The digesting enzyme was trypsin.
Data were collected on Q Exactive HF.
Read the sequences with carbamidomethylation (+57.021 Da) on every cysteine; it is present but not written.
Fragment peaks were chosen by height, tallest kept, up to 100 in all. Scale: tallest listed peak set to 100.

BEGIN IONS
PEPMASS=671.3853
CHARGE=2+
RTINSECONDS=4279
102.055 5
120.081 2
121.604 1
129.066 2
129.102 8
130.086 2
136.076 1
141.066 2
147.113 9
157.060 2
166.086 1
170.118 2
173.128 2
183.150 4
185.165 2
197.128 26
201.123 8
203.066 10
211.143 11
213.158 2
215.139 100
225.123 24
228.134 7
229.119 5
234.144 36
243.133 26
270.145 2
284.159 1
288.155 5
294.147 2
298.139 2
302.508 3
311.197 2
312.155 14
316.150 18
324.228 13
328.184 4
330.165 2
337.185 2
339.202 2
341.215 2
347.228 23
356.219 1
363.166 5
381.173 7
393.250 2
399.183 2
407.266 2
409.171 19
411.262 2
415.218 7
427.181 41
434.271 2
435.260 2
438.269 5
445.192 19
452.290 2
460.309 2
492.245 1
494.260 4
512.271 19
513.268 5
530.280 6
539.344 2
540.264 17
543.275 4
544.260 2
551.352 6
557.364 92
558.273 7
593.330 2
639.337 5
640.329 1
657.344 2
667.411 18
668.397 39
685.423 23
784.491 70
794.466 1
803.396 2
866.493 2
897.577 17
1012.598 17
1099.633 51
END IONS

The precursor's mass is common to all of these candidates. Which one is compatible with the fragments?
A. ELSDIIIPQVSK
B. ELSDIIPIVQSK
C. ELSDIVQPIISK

Pick C, ELSDIVQPIISK.

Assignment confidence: 99%
Assigned peaks: 102.055 is a1; 129.102 is y1-H2O; 130.086 is y1-NH3; 147.113 is y1; 173.128 is internal LS-CO; 183.150 is internal PI-CO; 185.165 is internal IV-CO; 201.123 is internal LS; 203.066 is internal SD; 211.143 is internal PI; 213.158 is internal IV; 215.139 is a2; 225.123 is b2-H2O; 228.134 is internal VQ; 229.119 is internal DI; 234.144 is y2; 243.133 is b2; 298.139 is internal LSD-H2O; 312.155 is b3-H2O; 316.150 is internal LSD; 324.228 is internal PII; 328.184 is internal DIV; 330.165 is b3; 339.202 is internal QPI; 341.215 is internal IVQ; 347.228 is y3; 411.262 is internal PIIS; 415.218 is internal SDIV; 427.181 is b4-H2O; 438.269 is internal IVQP; 445.192 is b4; 460.309 is y4; 530.280 is a5; 540.264 is b5-H2O; 557.364 is y5; 558.273 is b5; 639.337 is b6-H2O; 657.344 is b6; 667.411 is y6-H2O; 668.397 is y6-NH3; 685.423 is y6; 784.491 is y7; 897.577 is y8; 1012.598 is y9; 1099.633 is y10